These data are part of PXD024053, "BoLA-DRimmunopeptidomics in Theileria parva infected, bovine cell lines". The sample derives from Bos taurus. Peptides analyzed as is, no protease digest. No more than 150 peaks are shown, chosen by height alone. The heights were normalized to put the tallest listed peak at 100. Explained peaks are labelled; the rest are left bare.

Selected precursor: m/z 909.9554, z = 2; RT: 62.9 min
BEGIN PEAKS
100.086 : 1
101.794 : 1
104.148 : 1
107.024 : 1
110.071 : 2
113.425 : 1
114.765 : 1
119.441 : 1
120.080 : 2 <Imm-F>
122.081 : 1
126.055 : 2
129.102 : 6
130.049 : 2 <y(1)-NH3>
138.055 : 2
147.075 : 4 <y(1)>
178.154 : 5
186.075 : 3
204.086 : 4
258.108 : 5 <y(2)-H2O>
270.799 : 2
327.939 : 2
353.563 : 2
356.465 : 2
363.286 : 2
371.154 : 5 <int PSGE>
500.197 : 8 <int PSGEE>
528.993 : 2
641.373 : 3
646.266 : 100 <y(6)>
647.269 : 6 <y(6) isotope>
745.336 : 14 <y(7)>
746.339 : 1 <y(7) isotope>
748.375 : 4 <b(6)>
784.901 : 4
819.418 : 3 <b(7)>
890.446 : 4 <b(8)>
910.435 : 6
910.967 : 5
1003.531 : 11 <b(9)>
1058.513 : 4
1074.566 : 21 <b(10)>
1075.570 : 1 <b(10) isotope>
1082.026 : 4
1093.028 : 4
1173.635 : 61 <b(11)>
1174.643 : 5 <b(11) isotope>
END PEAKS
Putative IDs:
1) GTFQKWAALAVPSGEEQ: 90%
Elemental formula: C82H123N21O26
Calculated mass: 1817.8948 Da
Cleavages seen: 7 of 16
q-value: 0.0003
Residues the ladder does not order: G1-W6, P12-E16